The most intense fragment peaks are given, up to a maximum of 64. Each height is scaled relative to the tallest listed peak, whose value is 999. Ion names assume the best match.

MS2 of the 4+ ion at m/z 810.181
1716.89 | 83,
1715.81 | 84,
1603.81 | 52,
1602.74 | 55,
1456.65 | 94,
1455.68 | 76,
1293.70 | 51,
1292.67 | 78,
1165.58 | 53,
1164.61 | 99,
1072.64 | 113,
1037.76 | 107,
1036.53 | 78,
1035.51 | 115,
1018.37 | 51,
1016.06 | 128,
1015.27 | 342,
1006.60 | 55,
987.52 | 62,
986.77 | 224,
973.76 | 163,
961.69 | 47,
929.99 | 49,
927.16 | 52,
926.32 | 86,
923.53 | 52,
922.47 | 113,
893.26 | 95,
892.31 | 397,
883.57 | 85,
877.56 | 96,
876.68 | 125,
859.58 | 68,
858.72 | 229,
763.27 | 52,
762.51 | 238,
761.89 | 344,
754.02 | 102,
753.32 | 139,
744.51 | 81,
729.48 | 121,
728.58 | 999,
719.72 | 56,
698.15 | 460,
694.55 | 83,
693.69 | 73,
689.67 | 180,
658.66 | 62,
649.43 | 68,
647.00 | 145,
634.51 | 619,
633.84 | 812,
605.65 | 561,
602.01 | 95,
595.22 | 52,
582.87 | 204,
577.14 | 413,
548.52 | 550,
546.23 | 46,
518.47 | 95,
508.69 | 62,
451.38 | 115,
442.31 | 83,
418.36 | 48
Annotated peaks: {"b1": 418.36, "y2^2+": 442.31, "y1": 451.38, "b6^2+": 518.47, "y10^3+": 546.23, "y4^2+": 548.52, "y5^2+": 577.14, "b7^2+": 582.87, "y11^3+": 595.22, "y6^2+": 605.65, "y7^2+": 633.84, "b8^2+": 647.00, "y12^3+": 649.43, "y8^2+": 698.15, "b9^2+": 728.58, "y9^2+": 761.89, "b11^2+": 858.72, "y2": 883.57, "y11^2+": 892.31, "b5 or b12^2+": 922.47, "y12^2+": 973.76, "b13^2+": 986.77, "b14^2+": 1015.27, "b6": 1035.51, "b6 13C": 1036.53, "y13^2+": 1037.76, "b7": 1164.61, "b7 13C": 1165.58, "b8": 1292.67, "b8 13C": 1293.70, "b9": 1455.68, "b10": 1602.74, "b10 13C": 1603.81, "b11": 1715.81, "b11 13C": 1716.89}
Candidates:
1) [+304.2071]-IDC[+57.0215]DNLEQYFIQQGGGPDK[+304.2071]K[+304.2071]: 99%
Modified residues: a TMTpro tag on the N-terminus, carbamidomethylation on C3, a TMTpro tag on K19 and a TMTpro tag on K20; Chemical formula: C124[13C]21H228N30[15N]6O44S; Monoisotopic mass: 3236.6957 Da; Share of listed intensity explained: 70%; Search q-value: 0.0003; Observed mass: 3236.695 Da; Order not fixed by the main ion series: D2-L6, P17-D18

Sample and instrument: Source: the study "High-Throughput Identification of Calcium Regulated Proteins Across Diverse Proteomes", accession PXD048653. The specimen is from Homo sapiens. The sample: strain: HEK293T; material: cell lysate, soluble fraction after heating; treatment: thermal gradient 42-62 °C (PISA); fraction: 3. Proteolytic enzyme: trypsin. Acquired on Orbitrap Eclipse with CID. Fragment tolerance: 0.5 m/z.